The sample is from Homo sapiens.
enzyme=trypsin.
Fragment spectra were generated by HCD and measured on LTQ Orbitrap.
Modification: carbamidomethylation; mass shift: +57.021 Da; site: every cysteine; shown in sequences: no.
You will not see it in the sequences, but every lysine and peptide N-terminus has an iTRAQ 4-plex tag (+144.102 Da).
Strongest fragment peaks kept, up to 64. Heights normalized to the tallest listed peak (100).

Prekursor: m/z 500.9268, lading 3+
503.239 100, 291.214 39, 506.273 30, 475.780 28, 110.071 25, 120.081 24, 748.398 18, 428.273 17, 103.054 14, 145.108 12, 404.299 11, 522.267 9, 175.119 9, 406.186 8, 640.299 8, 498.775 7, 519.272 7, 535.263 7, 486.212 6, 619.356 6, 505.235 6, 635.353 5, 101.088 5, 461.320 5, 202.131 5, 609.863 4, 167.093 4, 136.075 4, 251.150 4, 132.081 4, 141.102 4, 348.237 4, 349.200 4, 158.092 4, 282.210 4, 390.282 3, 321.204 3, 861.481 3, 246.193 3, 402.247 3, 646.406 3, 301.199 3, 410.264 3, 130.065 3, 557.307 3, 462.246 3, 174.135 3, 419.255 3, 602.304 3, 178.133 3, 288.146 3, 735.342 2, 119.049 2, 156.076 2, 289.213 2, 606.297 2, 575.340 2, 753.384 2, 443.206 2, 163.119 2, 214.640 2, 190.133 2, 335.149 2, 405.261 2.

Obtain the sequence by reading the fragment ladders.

A precursor at m/z 500.9268 with charge 3+ means a neutral mass of 1499.759 Da.

From a start of water plus a proton (19.018), the y ions read from the C-terminal end:
y1 175.119: +156.101 = R
y2 335.149: +160.030 = C(+57.02)
y3 406.186: +71.037 = A
y4 503.239: +97.053 = P
y5 640.299: +137.060 = H
y6 753.384: +113.085 = L/I
From: last y ion; to: whole peptide (MH+); difference: 747.38 = an open gap

b ladder, starting at 1.007 for a proton, read from the N-terminus:
b ion 506.273: +505.266 = an open gap
b ion 619.356: +113.083 = L/I
b ion 748.398: +129.042 = E
b ion 861.481: +113.083 = L/I

From these steps alone: (505.266 Da)LELHPACR. L = Leu or Ile.

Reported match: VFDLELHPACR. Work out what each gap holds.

[iTRAQ4plex]-VFD weighs 505.266, for the gap of 505.266.
Total: 1499.768 Da calculated, 1499.759 Da from the precursor.

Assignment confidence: 0.99
Peak annotations: 110.071 [imm(H)], 120.081 [imm(F)], 145.108 [whole tag], 158.092 [y1-NH3], 175.119 [y1], 251.150 [LH internal], 335.149 [y2], 406.186 [y3], 486.212 [y4-NH3], 503.239 [y4], 506.273 [b3], 619.356 [b4], 640.299 [y5], 748.398 [b5], 753.384 [y6], 861.481 [b6]